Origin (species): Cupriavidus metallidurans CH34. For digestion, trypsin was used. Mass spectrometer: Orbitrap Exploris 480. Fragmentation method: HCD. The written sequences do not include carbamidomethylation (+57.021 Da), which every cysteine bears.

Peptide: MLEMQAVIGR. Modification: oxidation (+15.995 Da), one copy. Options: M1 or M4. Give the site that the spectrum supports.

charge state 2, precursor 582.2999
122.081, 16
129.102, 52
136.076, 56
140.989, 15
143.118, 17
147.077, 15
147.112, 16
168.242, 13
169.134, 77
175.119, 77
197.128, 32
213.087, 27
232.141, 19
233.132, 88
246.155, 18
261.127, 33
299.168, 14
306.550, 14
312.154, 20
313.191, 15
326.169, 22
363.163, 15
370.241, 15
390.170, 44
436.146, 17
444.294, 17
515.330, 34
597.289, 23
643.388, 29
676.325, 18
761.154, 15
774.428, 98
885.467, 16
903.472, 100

b3 at 390.170, y7 at 774.428 and y8 at 903.472 will fit M1 but will not fit M4. It is on M1, making the peptide M[Oxidation]LEMQAVIGR.

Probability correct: 99%
Annotation: y1 = 175.119, y2 = 232.141, y4 = 444.294, y5 = 515.330, y6 = 643.388, y7 = 774.428, y8 = 903.472, b2 = 261.127, b3 = 390.170, y8-H2O = 885.467, b2-CH4SO = 197.128, b3-CH4SO = 326.169, a2 = 233.132